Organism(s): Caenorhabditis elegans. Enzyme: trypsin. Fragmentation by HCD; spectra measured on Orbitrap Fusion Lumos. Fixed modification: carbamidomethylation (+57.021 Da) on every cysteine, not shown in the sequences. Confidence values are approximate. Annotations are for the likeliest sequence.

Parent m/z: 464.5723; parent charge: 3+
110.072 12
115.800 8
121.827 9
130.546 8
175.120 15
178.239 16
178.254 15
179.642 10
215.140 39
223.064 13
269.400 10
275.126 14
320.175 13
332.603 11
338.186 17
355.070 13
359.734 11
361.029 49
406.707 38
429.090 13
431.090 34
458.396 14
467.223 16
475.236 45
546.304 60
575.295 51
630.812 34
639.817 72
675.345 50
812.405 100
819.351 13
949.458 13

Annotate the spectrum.
175.120 = y1; 546.304 = y6; 675.345 = y7; 812.405 = y8; 406.707 = y8^2; 949.458 = y9; 475.236 = y9^2; 575.295 = y11^2; 639.817 = y12^2; 630.812 = y12-H2O^2; 215.140 = a2; 275.126 = int HH; 320.175 = int SIH-H2O; 338.186 = int SIH; 110.072 = imm. H

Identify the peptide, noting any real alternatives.
IESIHHEGAATAR
Match confidence: 99%